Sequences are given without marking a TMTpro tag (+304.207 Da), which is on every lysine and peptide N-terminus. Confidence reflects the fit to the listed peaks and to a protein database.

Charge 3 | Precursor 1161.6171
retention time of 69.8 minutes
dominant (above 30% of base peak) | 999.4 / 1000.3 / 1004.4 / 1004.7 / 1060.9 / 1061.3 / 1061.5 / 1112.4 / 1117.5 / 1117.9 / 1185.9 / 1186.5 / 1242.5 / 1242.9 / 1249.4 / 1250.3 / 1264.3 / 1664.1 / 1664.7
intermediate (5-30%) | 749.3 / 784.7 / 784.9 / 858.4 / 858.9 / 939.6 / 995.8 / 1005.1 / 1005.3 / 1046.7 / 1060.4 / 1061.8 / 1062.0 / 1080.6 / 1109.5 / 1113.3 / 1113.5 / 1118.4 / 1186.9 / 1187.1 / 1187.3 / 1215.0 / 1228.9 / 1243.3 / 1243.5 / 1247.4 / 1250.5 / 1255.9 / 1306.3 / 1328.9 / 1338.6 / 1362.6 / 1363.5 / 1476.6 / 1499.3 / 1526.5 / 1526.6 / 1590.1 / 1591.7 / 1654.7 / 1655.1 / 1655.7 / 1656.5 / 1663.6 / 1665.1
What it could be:
1. FNKEQQNAFYEILHLPNLNEEQR: 99%
Formula: C144[13C]14H242N38[15N]4O46 | Calculated monoisotopic mass: 3481.8239 Da | Mass error: +1.6 ppm | Share of listed intensity explained: 40% | Cleavages seen: 10 of 22 | Source protein: Immunoglobulin G-binding protein A (spa, P38507) | Taxon: Staphylococcus aureus | Neutral mass: 3481.829 Da | Stretches of unproven order: F1-N7, Y10-E11, P16-E20, E21-Q22
Explained peaks: 999.4 y8; 1112.4 y9; 1249.4 y10; 1362.6 y11; 749.3 b7²⁺; 784.7 b8²⁺; 858.4 b9²⁺; 1004.7 b11²⁺; 1061.3 b12²⁺; 1117.9 b13²⁺; 1186.5 b14²⁺; 1242.5 b15²⁺; 1526.5 b20²⁺; 1655.1 b22²⁺; 1109.5 b4-H2O; 1000.3 y8 M+1; 1113.3 y9 M+1; 1250.3 y10 M+1; 1363.5 y11 M+1

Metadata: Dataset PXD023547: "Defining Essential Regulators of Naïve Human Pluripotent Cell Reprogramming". The biological source of the sample is Homo sapiens. Recorded for this sample: material: pluripotent stem cell chromatin; extract: anti-PCGF3+5 chromatin immunoprecipitation (RIME). The digest was prepared with trypsin. MS2 spectra: CID, acquired on Orbitrap Fusion Lumos. Fragments were measured at unit resolution, so match them within 0.5 m/z.